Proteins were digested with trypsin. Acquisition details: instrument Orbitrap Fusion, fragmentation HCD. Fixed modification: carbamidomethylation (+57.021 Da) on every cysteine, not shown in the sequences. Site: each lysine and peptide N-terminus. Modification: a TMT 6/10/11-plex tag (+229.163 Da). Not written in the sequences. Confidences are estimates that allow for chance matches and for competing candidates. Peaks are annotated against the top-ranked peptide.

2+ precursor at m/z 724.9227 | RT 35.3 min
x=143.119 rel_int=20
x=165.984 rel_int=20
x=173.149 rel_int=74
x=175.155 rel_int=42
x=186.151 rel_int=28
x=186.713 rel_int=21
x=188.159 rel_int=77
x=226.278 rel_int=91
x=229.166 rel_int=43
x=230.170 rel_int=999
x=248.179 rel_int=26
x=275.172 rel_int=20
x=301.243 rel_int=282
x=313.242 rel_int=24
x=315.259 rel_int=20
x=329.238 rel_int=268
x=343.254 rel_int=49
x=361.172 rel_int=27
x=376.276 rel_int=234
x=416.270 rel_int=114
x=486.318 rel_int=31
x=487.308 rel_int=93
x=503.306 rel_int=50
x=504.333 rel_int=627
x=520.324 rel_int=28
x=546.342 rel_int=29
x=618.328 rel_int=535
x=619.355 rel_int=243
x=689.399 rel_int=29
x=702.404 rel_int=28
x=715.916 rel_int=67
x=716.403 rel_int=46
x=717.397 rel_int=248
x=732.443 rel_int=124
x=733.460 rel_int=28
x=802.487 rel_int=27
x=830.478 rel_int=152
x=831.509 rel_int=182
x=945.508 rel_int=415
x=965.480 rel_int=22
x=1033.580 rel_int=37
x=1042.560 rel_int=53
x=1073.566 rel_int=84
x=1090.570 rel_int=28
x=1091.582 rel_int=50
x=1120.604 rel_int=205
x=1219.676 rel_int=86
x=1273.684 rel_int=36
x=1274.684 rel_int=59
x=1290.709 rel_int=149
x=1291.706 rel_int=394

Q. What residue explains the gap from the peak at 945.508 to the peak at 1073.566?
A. Spacing 128.058 -> glutamine (Q), residue mass 128.059.

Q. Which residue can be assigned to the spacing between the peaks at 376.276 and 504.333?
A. Spacing 128.057 -> glutamine (Q), residue mass 128.059.

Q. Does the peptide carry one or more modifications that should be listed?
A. No, none.

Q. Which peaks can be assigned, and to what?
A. 376.276 [y1 +K]; 504.333 [y2 +Q]; 619.355 [y3 +D]; 732.443 [y4 +I]; 831.509 [y5 +V]; 1033.580 [y7 +SD]; 1120.604 [y8 +S]; 329.238 [b1 +V]; 416.270 [b2 +S]; 503.306 [b3 +S]; 618.328 [b4 +D]; 717.397 [b5 +V]; 830.478 [b6 +I]; 945.508 [b7 +D]; 1073.566 [b8 +Q]; 487.308 [y2-NH3]; 301.243 [a1]; 689.399 [a5]; 802.487 [a6]; 715.916 [parent-H2O 2+]; 716.403 [parent-NH3 2+]; 230.170 [cleaved tag]

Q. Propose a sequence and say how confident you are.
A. VSSDVIDQK
ID confidence: high
Competing matches: -

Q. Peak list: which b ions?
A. b1, b2, b3, b4, b5, b6, b7 and b8.